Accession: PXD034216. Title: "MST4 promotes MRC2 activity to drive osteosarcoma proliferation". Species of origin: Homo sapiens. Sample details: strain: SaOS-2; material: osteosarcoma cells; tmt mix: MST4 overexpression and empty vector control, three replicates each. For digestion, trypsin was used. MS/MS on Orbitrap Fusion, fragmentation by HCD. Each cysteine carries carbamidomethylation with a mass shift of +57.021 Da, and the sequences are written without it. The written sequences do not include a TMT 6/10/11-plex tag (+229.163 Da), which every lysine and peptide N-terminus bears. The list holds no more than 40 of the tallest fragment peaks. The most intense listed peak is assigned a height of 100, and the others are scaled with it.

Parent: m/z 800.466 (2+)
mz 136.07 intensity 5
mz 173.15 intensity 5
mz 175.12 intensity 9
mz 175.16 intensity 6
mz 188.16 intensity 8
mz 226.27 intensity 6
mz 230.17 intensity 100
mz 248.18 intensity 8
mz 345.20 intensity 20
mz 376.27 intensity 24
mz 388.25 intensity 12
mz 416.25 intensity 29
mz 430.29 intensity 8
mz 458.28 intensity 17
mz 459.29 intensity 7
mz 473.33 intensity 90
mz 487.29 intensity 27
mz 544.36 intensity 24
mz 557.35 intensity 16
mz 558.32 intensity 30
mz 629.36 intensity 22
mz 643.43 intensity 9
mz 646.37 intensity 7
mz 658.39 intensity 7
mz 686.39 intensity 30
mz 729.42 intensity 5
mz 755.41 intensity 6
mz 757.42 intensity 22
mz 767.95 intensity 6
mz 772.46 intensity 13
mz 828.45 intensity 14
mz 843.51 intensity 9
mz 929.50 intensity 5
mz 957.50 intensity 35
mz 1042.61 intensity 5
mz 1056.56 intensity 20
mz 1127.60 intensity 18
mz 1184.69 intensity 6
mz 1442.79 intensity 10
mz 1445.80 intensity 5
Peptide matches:
1) WAAAQAEVAPK - 99%
Molecular formula: C68[13C]8H120N16[15N]2O19
Source protein: Nucleosome-remodeling factor subunit BPTF (BPTF, Q12830)
Position in protein: 51-61
Precursor neutral mass: 1598.917 Da
Residues the ladder does not order: none
What each peak is: y1 376.27 | y2 473.33 | y3 544.36 | y4 643.43 | y6 843.51 | y8 1042.61 | y10 1184.69 | b1 416.25 | b2 487.29 | b3 558.32 | b4 629.36 | b5 757.42 | b6 828.45 | b7 957.50 | b8 1056.56 | b9 1127.60 | a1 388.25 | a2 459.29 | a5 729.42 | a7 929.50 | cleaved tag 230.17